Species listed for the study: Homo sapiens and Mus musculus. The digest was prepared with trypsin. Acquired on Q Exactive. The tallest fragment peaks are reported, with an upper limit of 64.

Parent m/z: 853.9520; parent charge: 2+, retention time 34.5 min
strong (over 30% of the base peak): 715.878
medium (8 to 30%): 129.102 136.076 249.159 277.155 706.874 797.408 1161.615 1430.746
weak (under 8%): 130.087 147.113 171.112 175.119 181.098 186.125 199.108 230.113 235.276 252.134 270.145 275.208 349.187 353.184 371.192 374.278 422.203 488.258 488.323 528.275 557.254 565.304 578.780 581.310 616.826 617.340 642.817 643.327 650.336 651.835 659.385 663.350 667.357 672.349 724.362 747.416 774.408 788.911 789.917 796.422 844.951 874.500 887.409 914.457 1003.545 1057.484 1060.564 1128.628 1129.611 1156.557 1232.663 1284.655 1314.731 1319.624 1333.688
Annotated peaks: 147.113 -> y1 +K; 275.208 -> y2 +K; 374.278 -> y3 +V; 488.323 -> y4 +N; 874.500 -> y7 +KEE; 1003.545 -> y8 +E; 1060.564 -> y9 +G; 1161.615 -> y10 +T; 581.310 -> y10++; 1232.663 -> y11 +A; 616.826 -> y11++; 1333.688 -> y12 +T; 667.357 -> y12++; 1430.746 -> y13 +P; 715.878 -> y13++; 797.408 -> y14++ +Y; 277.155 -> b2 +IY; 129.102 -> y1-H2O; 130.087 -> y1-NH3; 706.874 -> y13-H2O++; 528.275 -> b5-H2O; 249.159 -> a2; 844.951 -> prec-H2O++; 171.112 -> int(PT-CO); 181.098 -> int(PT-H2O); 199.108 -> int(PT); 230.113 -> int(ATG); 252.134 -> int(PTA-H2O); 270.145 -> int(PTA); 371.192 -> int(PTAT); 557.254 -> int(PTATGE); 136.076 -> imm Y
Peptide call: IYPTATGEKEENVKK [confident]
Modified residues: none
Chemical formula: C75H123N19O26
Calculated monoisotopic mass: 1705.8887 Da
Precursor error: +0.5 ppm
Matched intensity: 79%
Measured neutral mass: 1705.889 Da